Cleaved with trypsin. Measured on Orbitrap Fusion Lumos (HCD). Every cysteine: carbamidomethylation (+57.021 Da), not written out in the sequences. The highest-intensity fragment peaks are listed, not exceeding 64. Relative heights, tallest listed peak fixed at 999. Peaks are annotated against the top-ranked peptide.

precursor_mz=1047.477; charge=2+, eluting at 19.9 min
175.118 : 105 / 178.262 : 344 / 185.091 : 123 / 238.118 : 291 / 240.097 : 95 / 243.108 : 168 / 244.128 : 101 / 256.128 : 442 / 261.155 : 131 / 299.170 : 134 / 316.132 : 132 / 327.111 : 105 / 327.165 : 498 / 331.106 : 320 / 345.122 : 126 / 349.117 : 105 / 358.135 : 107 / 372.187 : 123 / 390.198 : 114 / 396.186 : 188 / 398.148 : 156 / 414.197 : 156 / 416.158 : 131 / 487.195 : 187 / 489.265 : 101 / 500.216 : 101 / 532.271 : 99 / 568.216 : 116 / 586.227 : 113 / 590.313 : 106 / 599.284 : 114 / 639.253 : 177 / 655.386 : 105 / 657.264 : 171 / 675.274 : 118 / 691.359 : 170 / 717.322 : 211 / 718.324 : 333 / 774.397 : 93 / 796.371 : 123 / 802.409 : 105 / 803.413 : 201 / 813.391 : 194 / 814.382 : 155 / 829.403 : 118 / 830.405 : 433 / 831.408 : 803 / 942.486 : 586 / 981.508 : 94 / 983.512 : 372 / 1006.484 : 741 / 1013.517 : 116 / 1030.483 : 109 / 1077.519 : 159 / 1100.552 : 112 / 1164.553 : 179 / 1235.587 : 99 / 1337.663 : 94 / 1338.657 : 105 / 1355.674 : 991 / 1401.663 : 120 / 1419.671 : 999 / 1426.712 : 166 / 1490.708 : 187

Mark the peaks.
261.155 -> y2, 390.198 -> y3, 489.265 -> y4, 590.313 -> y5, 691.359 -> y6, 1006.484 -> y9, 1077.519 -> y10, 1164.553 -> y11, 1235.587 -> y12, 1419.671 -> y14, 1490.708 -> y15, 349.117 -> b3, 675.274 -> b7, 244.128 -> y2-NH3, 372.187 -> y3-H2O, 774.397 -> y7-CH4SO, 942.486 -> y9-CH4SO, 1013.517 -> y10-CH4SO, 1100.552 -> y11-CH4SO, 1355.674 -> y14-CH4SO, 1401.663 -> y14-H2O, 1426.712 -> y15-CH4SO, 331.106 -> b3-H2O, 586.227 -> b6-H2O, 657.264 -> b7-H2O, 238.118 -> PSA-H2O internal, 256.128 -> PSA internal, 316.132 -> PAM(ox) internal, 327.111 -> CPS-H2O internal, 327.165 -> PSAA internal, 345.122 -> CPS internal, 414.197 -> PSASA internal, 416.158 -> CPSA internal

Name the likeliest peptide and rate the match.
STCPSAAPSASAPAM(ox)TTVENK (prob. 99%)

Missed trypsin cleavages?
Count: 0.